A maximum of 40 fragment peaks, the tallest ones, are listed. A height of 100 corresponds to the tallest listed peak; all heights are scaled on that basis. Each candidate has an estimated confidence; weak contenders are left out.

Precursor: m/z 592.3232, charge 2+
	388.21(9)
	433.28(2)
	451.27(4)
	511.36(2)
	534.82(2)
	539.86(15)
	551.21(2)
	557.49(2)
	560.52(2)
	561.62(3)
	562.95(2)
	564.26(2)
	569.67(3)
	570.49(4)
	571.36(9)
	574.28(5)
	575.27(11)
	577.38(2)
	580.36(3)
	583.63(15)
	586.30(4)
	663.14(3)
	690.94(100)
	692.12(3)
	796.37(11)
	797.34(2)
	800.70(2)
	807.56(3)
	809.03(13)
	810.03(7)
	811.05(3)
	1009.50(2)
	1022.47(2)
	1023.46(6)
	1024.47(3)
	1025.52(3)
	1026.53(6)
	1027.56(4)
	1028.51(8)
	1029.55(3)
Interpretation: (tmtpro)-QFTDVNR
Certainty: 90%
Theoretical neutral mass: 1182.6318 Da
Intensity explained: 17%
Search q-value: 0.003
Organism: Homo sapiens
Observed mass: 1182.632 Da
Order not fixed by the main ion series: T3-D4, V5-N6
Labelled peaks:
* 388.21 = y3
* 433.28 = b1
* 580.36 = b2
* 583.63 = parent-18^2
* 586.30 = y5-18
* 796.37 = b4
* 797.34 = b4+i
* 1009.50 = b6

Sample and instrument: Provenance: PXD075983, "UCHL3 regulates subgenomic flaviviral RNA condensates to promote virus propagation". Sample source (organism): Homo sapiens. Conditions of this sample: strain: HEK293; material: streptavidin pulldown of cell lysate; extract: biotinylated proteins (BASU proximity labelling, streptavidin enrichment); mixed conditions: ZIKV sfRNA-BoxB or control RNA motif, Zika virus or mock infection. Digestion protease: trypsin. Instrument = Q Exactive HF; fragmentation = CID. Fragments were measured at unit resolution, so match them within 0.5 m/z.